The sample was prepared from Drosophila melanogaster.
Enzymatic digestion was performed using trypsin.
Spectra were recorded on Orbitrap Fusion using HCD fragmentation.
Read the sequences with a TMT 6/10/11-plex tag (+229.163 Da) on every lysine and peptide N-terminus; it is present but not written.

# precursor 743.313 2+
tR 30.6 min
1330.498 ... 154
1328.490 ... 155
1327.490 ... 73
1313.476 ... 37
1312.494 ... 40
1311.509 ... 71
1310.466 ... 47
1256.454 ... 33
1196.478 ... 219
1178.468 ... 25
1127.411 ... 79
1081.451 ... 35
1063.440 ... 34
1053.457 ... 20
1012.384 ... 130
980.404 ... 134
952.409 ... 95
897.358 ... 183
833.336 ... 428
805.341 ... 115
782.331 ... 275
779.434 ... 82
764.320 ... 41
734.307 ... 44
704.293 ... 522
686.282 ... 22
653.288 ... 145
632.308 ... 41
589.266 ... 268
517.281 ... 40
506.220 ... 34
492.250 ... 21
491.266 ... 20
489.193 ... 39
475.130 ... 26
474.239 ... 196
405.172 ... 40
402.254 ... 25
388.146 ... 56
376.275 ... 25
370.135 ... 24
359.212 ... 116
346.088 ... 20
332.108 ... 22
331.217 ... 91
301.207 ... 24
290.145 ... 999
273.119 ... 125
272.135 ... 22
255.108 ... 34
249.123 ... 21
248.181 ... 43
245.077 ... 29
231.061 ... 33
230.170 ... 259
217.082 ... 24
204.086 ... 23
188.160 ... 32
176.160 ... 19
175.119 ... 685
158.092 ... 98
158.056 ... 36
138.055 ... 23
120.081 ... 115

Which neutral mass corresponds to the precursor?
1484.611 Da, where the mass equals 2 times (m/z − 1.00728).

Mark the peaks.
y(2) 290.15; y(1) 175.12; b(4) 704.29; b(5) 833.34; y(6) 782.33; b(3) 589.27; intact tag 230.17; b(8) 1196.48; b(2) 474.24; y(7) 897.36; y(5) 653.29; b(6) 980.40; y(8) 1012.38; y(2)-NH3 273.12; b(1) 359.21; imm(F) 120.08; a(5) 805.34; y(1)-NH3 158.09; a(6) 952.41; a(1) 331.22; y(9) 1127.41; b(9) 1311.51; y(3)-NH3 388.15; parent-H2O++ 734.31; y(6)-H2O 764.32; y(3) 405.17; y(4)-NH3 489.19; b(7) 1081.45; b(7)-H2O 1063.44; y(4) 506.22; int(DD) 231.06; int(DE) 245.08; int(DDDE) 475.13; b(8)-H2O 1178.47; int(TD) 217.08; int(TDD) 332.11; y(2)-H2O 272.14; b(4)-H2O 686.28; int(FT) 249.12; int(DDD) 346.09; a(7) 1053.46

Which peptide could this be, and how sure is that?
EDDDEFTDDR
Chance of being right: 0.99
Also possible: none found

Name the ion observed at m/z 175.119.
m/z 175.119 represents y(1), namely the last residue (R), charge 1+.

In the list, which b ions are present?
b1, b2, b3, b4, b5, b6, b7, b8 and b9.

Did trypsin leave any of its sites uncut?
No, none.